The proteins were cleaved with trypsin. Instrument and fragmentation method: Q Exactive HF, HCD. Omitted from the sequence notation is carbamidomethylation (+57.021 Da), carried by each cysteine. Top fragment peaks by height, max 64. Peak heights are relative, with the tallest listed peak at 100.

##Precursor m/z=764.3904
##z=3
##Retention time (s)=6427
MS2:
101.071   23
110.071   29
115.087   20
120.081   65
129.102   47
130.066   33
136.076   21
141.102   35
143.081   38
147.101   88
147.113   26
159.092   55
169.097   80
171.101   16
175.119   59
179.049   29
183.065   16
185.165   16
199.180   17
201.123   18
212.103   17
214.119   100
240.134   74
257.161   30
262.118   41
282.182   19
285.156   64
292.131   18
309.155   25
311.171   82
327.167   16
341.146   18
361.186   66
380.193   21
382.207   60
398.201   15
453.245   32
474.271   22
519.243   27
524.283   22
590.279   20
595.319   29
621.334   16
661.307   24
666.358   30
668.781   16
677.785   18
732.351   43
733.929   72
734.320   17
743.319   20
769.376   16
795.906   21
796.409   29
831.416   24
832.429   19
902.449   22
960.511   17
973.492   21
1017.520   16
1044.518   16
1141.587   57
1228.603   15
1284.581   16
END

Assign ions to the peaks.
| m/z | ion |
|---|---|
| 147.113 | y1+ +K |
| 519.243 | y5+ |
| 590.279 | y6+ +A |
| 661.307 | y7+ +A |
| 732.351 | y8+ +A |
| 831.416 | y9+ +V |
| 902.449 | y10+ +A |
| 973.492 | y11+ +A |
| 1044.518 | y12+ +A |
| 1141.587 | y13+ +P |
| 1228.603 | y14+ +S |
| 143.081 | b2+ +AA |
| 214.119 | b3+ +A |
| 285.156 | b4+ +A |
| 382.207 | b5+ +P |
| 453.245 | b6+ +A |
| 524.283 | b7+ +A |
| 595.319 | b8+ +A |
| 666.358 | b9+ +A |
| 129.102 | y1-H2O+ |
| 115.087 | a2+ |
| 257.161 | a4+ |
| 240.134 | internal AAP |
| 311.171 | internal AAAP |
| 327.167 | internal PAAS |
| 398.201 | internal PAASA |

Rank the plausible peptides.
AAAAPAAAAPAASASPAAAVAAAAADDK
Estimated confidence: 99%

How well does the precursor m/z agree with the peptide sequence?
Compared with the calculated m/z (764.3924), the error amounts to -2.6 ppm.

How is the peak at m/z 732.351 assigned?
mz=732.351; ion=y8+; description=the last 8 residues (AAAAADDK), charge 1+

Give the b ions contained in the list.
b2, b3, b4, b5, b6, b7, b8 and b9.